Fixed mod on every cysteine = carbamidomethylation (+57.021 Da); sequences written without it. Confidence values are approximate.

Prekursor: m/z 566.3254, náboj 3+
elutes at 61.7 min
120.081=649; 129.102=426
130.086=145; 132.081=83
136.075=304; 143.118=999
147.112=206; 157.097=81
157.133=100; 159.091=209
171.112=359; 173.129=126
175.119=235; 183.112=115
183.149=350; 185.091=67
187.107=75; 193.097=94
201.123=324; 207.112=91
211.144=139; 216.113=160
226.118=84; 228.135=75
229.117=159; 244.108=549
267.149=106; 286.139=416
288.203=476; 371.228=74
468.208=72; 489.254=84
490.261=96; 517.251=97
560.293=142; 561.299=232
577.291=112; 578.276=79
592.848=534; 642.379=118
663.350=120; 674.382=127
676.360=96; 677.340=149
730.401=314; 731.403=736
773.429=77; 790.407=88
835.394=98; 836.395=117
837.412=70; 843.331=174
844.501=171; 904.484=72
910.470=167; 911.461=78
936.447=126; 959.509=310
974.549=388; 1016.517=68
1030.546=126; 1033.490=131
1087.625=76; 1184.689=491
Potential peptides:
* GIGWVPIGSVEVEKVK - probable, 90%
PTMs: none | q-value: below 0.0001 | Measured neutral mass: 1695.954 Da
Peak labels:
y1-H2O	129.102
y1-NH3	130.086
a2	143.118
y1	147.112
imm W	159.091
b2	171.112
b3	228.135
y11^2+	592.848
y12^2+	642.379
y9	974.549
y10	1087.625
y11	1184.689
Probably co-isolated: VADIGLAAWGR (2+), giving y1 175.119, b3 286.139, y4 489.254, y5 560.293, y7 730.401

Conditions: Sample organism: Mus musculus. Proteins were proteolysed with trypsin. Instrument: Q Exactive HF, HCD.